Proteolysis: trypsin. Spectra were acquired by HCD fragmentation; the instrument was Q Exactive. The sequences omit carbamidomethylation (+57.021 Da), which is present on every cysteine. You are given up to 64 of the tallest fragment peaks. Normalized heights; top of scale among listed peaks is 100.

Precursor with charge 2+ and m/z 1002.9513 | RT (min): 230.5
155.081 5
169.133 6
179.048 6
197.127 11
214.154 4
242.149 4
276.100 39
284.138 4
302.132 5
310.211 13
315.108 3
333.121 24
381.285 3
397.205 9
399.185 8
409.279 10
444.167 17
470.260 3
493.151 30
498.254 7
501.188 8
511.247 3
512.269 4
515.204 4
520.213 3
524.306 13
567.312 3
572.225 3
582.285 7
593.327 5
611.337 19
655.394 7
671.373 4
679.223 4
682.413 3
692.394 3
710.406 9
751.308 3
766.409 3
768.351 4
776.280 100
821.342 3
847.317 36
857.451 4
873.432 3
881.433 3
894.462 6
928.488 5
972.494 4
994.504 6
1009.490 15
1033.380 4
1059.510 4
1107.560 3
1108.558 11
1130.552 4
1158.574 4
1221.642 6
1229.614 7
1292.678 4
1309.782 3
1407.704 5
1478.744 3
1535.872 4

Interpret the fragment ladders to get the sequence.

Neutral precursor mass: 2003.888 Da, from m/z 1002.9513 at charge 2+.

y series, read from the C-terminus, starting from water plus a proton (19.018):
y1 179.048: +160.030 = C(+57.02)
y2 276.100: +97.052 = P
y3 333.121: +57.021 = G
y4 493.151: +160.030 = C(+57.02)
y5 679.223: +186.072 = W
y6 776.280: +97.057 = P
y7 847.317: +71.037 = A
How far from the last y ion to MH+? 1157.58 = a stretch that the mass alone does not identify

b ladder, starting at 1.007 for a proton, read from the N-terminus:
b ion 302.132: +301.125 = a gap (could be D + W, in either order)
b ion 399.185: +97.053 = P
b ion 498.254: +99.069 = V
b ion 611.337: +113.083 = L/I
b ion 710.406: +99.069 = V
b ion 972.494: +262.088 = a gap (could be D + F, or M + M, in either order)
b ion 1158.574: +186.080 = W
b ion 1229.614: +71.040 = A

So far the sequence reads (301.125 Da)PVLV(262.088 Da)WAPWCGPC, with masses in place of the unread parts. Any L could be I.

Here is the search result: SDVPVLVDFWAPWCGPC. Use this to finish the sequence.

SDV weighs 301.127, for the gap of 301.125.
DF weighs 262.095, for the gap of 262.088.
The peptide's calculated mass is 2003.891 Da.

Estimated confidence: very high, 99%
Marked peaks: 155.081: internal-GP | 169.133: internal-VP-CO | 179.048: y1 | 197.127: internal-VP | 276.100: y2 | 284.138: internal-PW | 302.132: b3 | 310.211: internal-PVL | 315.108: y3-H2O | 333.121: y3 | 399.185: b4 | 409.279: internal-VPVL | 444.167: internal-PWC | 470.260: a5 | 493.151: y4 | 498.254: b5 | 501.188: internal-PWCG | 515.204: internal-APWC | 520.213: internal-DFWA | 524.306: internal-PVLVD | 593.327: b6-H2O | 611.337: b6 | 671.373: internal-PVLVDF | 679.223: y5 | 682.413: a7 | 692.394: b7-H2O | 710.406: b7 | 776.280: y6 | 847.317: y7 | 972.494: b9 | 1158.574: b10 | 1229.614: b11